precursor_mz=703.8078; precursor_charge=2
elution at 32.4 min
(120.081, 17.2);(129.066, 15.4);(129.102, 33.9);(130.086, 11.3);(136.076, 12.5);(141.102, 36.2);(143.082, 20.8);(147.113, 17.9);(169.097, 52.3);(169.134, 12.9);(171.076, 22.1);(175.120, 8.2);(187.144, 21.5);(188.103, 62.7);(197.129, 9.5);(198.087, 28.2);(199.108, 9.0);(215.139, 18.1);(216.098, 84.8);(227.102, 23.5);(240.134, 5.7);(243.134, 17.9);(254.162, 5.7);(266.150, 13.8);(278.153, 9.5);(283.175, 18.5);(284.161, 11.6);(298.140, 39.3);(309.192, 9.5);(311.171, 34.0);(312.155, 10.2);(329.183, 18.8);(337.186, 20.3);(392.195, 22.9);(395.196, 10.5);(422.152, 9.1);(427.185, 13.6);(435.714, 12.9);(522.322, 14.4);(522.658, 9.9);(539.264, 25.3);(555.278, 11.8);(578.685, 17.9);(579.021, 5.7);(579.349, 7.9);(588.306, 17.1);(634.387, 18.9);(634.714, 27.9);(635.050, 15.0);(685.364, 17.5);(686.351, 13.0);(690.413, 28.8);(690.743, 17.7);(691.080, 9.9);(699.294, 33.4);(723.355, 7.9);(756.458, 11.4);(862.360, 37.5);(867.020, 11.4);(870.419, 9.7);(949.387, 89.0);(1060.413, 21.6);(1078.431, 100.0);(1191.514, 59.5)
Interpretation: NTLESYC(cam)FNMK, 99%
Calculated monoisotopic mass: 1405.6006 Da
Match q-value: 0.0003
Precursor neutral mass: 1405.601 Da
Identified fragments:
147.11: y1
278.15: y2
392.20: y3
539.26: y4
699.29: y5
862.36: y6
949.39: y7
1078.43: y8
1191.51: y9
216.10: b2
329.18: b3
129.10: y1-H2O
130.09: y1-NH3
1060.41: y8-H2O
198.09: b2-H2O
311.17: b3-H2O
312.16: b3-NH3
188.10: a2
187.14: internal-TL-CO
197.13: internal-TL-H2O
215.14: internal-TL
243.13: internal-LE
422.15: internal-C(cam)FN
120.08: F immonium
136.08: Y immonium

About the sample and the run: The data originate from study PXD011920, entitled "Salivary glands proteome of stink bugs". Comparative proteomics of salivary glands from two phytophagous stink bugs, the invasive brown marmorated stink bug and the native southern green stink bug, to characterise salivary proteins potentially involved in plant-insect interactions. Salivary glands were dissected from mature females of each species and analysed by LC-MS/MS. The sample was digested using trypsin. Source instrument: Q Exactive Plus.